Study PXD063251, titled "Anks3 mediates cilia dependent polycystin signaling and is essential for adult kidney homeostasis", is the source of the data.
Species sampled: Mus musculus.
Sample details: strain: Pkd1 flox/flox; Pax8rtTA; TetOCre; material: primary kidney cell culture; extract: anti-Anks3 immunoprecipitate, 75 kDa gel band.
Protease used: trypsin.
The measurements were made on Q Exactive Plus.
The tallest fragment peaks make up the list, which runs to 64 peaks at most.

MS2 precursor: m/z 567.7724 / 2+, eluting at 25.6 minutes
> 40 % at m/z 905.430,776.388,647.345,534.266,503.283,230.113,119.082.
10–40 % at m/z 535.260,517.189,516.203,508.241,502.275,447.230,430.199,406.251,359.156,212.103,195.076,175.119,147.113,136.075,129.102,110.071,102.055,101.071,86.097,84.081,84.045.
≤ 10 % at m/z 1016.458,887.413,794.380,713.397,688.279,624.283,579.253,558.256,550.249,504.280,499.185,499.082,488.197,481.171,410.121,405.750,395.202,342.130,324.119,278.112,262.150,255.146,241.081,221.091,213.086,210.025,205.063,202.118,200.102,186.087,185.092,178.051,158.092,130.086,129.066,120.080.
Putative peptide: TQEELSGQSR
How sure: very high
Alternatives: none close
PTMs: none | Matched intensity: 54% | Bonds covered: 7 of 9 | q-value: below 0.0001 | Source protein: Unconventional myosin-XIX (Myo19, Q5SV80) | Protein's organism: Mus musculus | Order not fixed by the main ion series: T1-Q2, G7-Q8
Peak assignments: 84.045 [imm E-18] | 86.097 [imm L/I] | 101.071 [imm Q] | 102.055 [imm E] | 158.092 [y1-17] | 175.119 [y1] | 186.087 [internal GQ] | 202.118 [a2] | 212.103 [b2-18] | 213.086 [b2-17] | 230.113 [b2] | 262.150 [y2] | 342.130 [b3-17] | 359.156 [b3] | 430.199 [y4-17] | 447.230 [y4] | 488.197 [b4] | 508.241 [y9-18(2+)] | 534.266 [y5] | 647.345 [y6] | 776.388 [y7] | 887.413 [y8-18] | 905.430 [y8] | 1016.458 [y9-17]